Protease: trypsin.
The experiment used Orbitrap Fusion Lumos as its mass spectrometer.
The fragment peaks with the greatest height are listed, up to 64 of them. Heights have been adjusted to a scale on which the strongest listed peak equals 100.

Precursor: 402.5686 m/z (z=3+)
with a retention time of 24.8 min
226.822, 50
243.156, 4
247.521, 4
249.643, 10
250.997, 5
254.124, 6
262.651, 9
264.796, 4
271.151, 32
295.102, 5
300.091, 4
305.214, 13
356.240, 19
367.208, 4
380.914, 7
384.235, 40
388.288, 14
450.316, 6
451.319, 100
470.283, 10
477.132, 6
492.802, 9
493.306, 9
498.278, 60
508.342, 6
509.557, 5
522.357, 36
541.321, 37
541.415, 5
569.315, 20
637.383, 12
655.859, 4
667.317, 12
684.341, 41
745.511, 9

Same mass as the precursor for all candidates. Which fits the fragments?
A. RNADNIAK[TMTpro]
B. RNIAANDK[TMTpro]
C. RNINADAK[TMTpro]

(C)

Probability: 99%
Peak labels: [(243.156, "a2"), (249.643, "b4++"), (254.124, "b2-NH3"), (271.151, "b2"), (305.214, "tag ion"), (356.240, "a3"), (367.208, "b3-NH3"), (384.235, "b3"), (451.319, "y1"), (470.283, "a4"), (498.278, "b4"), (522.357, "y2"), (541.321, "a5"), (569.315, "b5"), (637.383, "y3"), (667.317, "b6-NH3"), (684.341, "b6")]